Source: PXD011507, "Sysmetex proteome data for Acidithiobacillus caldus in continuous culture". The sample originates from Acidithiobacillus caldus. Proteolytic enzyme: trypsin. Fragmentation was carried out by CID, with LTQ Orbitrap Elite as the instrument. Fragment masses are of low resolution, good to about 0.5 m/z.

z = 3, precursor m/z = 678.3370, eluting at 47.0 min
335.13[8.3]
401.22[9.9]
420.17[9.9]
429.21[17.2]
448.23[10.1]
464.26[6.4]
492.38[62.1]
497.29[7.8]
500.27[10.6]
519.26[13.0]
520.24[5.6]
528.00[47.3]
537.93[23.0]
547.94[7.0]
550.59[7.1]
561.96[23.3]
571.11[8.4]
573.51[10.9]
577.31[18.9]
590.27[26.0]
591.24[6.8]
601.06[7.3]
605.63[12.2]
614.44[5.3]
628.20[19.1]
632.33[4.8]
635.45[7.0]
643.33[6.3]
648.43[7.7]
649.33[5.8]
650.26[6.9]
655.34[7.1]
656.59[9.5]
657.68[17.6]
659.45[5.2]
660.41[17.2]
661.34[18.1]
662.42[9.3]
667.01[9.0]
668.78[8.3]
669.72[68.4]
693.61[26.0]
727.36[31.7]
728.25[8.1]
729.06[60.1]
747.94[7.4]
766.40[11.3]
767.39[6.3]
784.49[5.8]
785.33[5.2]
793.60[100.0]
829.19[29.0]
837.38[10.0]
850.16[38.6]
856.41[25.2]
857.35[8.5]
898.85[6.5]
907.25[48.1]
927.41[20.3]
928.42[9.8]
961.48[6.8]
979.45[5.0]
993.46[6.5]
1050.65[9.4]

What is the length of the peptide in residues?
Number of residues: 19.

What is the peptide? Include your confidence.
GYNIEAMTVAPTHDASISR (0.90)

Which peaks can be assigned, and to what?
| m/z | ion |
|---|---|
| 492.38 | y9^2 |
| 528.00 | y10^2 |
| 628.20 | y12^2 |
| 729.06 | y14^2 |
| 793.60 | y15^2 |
| 850.16 | y16^2 |
| 907.25 | y17^2 |
| 335.13 | b3 |
| 448.23 | b4 |
| 979.45 | b9 |
| 1050.65 | b10 |
| 961.48 | b9-H2O |
| 577.31 | b5 or y11^2 |
| 693.61 | y13^2 or b13^2 |

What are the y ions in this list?
y9, y10, y12, y14, y15, y16 and y17.

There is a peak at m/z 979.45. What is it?
The peak at m/z 979.45 belongs to b9, i.e. the first 9 residues (GYNIEAMTV), charge 1+.